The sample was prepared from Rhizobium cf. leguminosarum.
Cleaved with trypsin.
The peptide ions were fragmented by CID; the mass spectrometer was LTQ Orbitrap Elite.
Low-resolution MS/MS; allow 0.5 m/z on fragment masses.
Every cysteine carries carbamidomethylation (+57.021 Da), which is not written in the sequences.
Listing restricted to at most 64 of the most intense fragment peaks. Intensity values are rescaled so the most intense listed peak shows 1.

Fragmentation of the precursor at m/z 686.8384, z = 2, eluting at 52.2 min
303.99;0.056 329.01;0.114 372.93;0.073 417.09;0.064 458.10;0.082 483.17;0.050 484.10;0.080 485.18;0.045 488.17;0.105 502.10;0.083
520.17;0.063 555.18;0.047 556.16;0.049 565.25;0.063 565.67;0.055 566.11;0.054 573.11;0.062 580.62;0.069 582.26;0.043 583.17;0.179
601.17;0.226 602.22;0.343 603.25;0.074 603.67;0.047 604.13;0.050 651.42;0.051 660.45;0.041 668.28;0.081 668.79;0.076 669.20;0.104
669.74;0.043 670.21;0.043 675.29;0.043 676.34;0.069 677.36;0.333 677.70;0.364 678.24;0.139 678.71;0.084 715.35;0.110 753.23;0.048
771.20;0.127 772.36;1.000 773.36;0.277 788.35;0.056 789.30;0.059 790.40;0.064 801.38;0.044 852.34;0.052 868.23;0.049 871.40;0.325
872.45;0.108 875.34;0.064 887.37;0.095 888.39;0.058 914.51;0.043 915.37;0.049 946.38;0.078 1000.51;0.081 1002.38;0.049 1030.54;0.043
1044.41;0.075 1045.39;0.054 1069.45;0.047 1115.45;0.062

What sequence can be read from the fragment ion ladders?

The 2+ precursor at m/z 686.8384 corresponds to a neutral mass of 1371.662 Da.

Here is the y series, read from the C-terminus and starting from water plus a proton (19.018):
y2 303.99: +284.97 = a gap that fits E + R, or V + W (order open)
y3 417.09: +113.10 = L/I
y4 488.17: +71.08 = A
y5 602.22: +114.05 = N
y6 715.35: +113.13 = L/I
y7 772.36: +57.01 = G
y8 871.40: +99.04 = V
y9 1000.51: +129.11 = E
y10 1115.45: +114.94 = D
Whole peptide (MH+) minus the last y ion: 257.22 = a gap that fits A + W, or C(+57.02) + P, or E + K/Q, or R + T (order open)

Beginning at a proton (1.007), read the b ions from the N-terminus:
b(n) 502.10: +501.09 = an open gap
b(n) 601.17: +99.07 = V
b(n) 771.20: +170.03 = a gap that fits A + V, or G + L/I (order open)
b(n) 1069.45: +298.25 = an open gap
MH+ - H2O - last b ion: 285.21 = a gap that fits E + R, or V + W (order open)

What the steps support is {257.22}DEVGLNAL{284.97}; they leave the rest open. Any L could be I.

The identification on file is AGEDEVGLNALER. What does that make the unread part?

257.22: AGE, 257.101 by calculation
284.97: ER, 285.144 by calculation
The whole peptide comes to 1371.663 Da, against 1371.662 measured.

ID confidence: near certain, 99%
Peak annotations: [(303.99, "y2"), (417.09, "y3"), (484.10, "b5-H2O"), (488.17, "y4"), (502.10, "b5"), (583.17, "b6-H2O"), (601.17, "b6"), (602.22, "y5"), (603.25, "y5 isotope"), (677.70, "precursor-H2O++"), (715.35, "y6"), (753.23, "b8-H2O"), (771.20, "b8"), (772.36, "y7"), (773.36, "y7 isotope"), (868.23, "b9-NH3"), (871.40, "y8"), (872.45, "y8 isotope"), (1000.51, "y9"), (1069.45, "b11"), (1115.45, "y10")]